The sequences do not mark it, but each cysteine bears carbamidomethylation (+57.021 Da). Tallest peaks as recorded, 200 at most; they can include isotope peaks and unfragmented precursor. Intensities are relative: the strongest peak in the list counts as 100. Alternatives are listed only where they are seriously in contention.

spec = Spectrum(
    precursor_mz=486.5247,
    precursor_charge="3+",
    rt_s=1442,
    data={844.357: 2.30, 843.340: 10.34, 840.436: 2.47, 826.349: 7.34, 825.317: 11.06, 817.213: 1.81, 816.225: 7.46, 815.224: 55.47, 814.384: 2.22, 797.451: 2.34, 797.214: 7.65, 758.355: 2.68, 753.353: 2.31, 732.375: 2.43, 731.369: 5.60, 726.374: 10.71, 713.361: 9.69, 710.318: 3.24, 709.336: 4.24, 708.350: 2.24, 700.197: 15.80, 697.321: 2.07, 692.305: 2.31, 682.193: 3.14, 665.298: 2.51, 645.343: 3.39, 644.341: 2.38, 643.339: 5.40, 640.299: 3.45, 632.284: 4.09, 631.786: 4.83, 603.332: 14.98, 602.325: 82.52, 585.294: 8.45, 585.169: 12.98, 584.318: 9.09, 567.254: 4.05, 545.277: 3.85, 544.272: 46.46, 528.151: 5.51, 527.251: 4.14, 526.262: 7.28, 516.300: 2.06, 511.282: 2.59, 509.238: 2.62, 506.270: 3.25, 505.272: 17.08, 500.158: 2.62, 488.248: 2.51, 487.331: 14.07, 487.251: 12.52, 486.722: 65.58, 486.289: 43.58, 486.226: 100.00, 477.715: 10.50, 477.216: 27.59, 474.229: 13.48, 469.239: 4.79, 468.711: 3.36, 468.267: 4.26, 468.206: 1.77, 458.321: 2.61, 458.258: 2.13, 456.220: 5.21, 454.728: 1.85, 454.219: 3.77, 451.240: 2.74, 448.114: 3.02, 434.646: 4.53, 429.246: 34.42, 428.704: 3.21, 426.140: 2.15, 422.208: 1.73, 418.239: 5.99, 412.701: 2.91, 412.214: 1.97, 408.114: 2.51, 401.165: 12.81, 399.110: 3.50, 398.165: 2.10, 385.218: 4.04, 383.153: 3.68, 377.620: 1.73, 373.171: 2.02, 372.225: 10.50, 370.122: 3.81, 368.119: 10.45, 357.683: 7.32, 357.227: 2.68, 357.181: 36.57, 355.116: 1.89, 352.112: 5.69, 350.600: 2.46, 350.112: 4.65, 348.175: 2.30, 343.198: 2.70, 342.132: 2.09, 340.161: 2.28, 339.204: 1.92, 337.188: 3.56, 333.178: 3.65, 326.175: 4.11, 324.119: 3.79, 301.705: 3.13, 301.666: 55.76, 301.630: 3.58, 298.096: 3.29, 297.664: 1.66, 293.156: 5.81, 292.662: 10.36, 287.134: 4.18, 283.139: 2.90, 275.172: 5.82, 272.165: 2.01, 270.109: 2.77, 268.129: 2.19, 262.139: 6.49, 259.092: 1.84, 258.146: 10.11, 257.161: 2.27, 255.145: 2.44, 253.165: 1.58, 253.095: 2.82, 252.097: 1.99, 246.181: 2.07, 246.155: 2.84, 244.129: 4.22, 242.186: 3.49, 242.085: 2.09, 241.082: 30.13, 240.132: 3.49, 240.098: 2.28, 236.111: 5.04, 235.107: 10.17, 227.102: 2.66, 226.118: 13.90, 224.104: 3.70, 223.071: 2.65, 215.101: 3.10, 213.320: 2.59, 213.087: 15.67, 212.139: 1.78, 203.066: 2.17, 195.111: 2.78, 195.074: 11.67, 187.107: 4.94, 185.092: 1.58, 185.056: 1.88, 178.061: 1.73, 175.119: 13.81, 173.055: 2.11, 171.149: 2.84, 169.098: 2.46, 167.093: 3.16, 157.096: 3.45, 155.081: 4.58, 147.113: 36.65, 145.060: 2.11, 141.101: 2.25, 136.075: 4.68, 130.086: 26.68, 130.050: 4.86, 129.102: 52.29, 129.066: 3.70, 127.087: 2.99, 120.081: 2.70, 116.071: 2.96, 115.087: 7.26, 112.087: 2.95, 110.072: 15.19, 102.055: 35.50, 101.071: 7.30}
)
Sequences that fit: {"DDHCGDDVDGPQK": "high"}
Modifications: only the fixed ones; Monoisotopic mass: 1456.5525 Da; Mass error: -0.1 ppm; Intensity explained: 29%; Bond coverage: 10 of 12; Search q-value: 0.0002; Order not fixed by the main ion series: D1-H3
Ions assigned: [(147.113, "y1 +K"), (275.172, "y2 +Q"), (372.225, "y3 +P"), (429.246, "y4 +G"), (544.272, "y5 +D"), (643.339, "y6 +V"), (368.119, "b3 +DDH"), (528.151, "b4 +C"), (585.169, "b5 +G"), (700.197, "b6 +D"), (350.600, "b6++"), (815.224, "b7 +D"), (408.114, "b7++"), (129.102, "y1-H2O"), (130.086, "y1-NH3"), (257.161, "y2-H2O"), (258.146, "y2-NH3"), (412.214, "y4-NH3"), (526.262, "y5-H2O"), (527.251, "y5-NH3"), (350.112, "b3-H2O"), (682.193, "b6-H2O"), (797.214, "b7-H2O"), (399.110, "b7-H2O++"), (203.066, "a2"), (500.158, "a4"), (270.109, "internal DGP"), (283.139, "internal GPQ"), (355.116, "internal HCG"), (398.165, "internal DGPQ"), (448.114, "internal CGDD"), (101.071, "Imm-Q"), (110.072, "Imm-H"), (545.277, "y5 iso1"), (644.341, "y6 iso1"), (816.225, "b7 iso1")]

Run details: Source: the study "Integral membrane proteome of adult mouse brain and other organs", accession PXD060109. Sample organism: Mus musculus. Conditions of this sample: genotype: wild type; material: kidney; extract: integral membrane fraction (carbonate-extracted); time: adult. Digestion enzyme: trypsin.